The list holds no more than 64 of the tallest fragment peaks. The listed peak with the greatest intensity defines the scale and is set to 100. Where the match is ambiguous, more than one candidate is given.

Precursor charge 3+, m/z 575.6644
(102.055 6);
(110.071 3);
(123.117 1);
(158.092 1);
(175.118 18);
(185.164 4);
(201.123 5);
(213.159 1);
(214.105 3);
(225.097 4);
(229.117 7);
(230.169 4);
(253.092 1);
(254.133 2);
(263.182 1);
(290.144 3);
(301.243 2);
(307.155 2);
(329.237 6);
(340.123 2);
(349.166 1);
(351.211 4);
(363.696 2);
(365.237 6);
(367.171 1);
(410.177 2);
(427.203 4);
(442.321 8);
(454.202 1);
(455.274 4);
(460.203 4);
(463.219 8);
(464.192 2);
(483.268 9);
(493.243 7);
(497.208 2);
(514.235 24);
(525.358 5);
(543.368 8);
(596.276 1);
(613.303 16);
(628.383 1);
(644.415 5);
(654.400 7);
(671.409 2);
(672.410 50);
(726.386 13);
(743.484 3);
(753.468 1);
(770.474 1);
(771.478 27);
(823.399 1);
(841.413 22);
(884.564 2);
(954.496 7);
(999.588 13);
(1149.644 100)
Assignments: immonium E 102.06 | immonium H 110.07 | y1-NH3 158.09 | y1 175.12 | internal VI-CO 185.16 | internal EV-CO 201.12 | internal VI 213.16 | y3 2+ 214.11 | internal SH 225.10 | internal EV 229.12 | whole tag 230.17 | internal HD 253.09 | y2 290.14 | a1 301.24 | y5 2+ 307.16 | b1 329.24 | internal SHD 340.12 | y6 2+ 363.70 | y3-NH3 410.18 | y3 427.20 | b2 442.32 | y4-NH3 497.21 | y4 514.24 | b3-H2O 525.36 | b3 543.37 | y5-NH3 596.28 | y5 613.30 | a4 644.42 | b4-H2O 654.40 | b4 672.41 | y6 726.39 | a5 743.48 | b5-H2O 753.47 | b5 771.48 | y7-H2O 823.40 | y7 841.41 | b6 884.56 | y8 954.50 | b7 999.59
Peptide candidates:
  [+229.1629]-VLTEVIDLVSHDR: 0.99
Chemical formula: C73[13C]4H130N19[15N]O24
Calculated mass: 1723.9671 Da
Intensity explained: 65%
Bonds covered: 12 of 12
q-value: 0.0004
Measured neutral mass: 1723.971 Da
Order not fixed by the main ion series: none

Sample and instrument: The sample was sourced from Nematostella vectensis. Mesoglea decellularized with N-lauryl-sarcosinate and water washes; proteins solubilized in 1 M DTT at 90 °C, TCA precipitated, SP3 trypsin digestion, TMT10plex labelling pooled as TMT9plex, offline high pH RP fractionation, LC-MS/MS on Q Exactive. Peptides were generated by digestion with trypsin. Run on Q Exactive.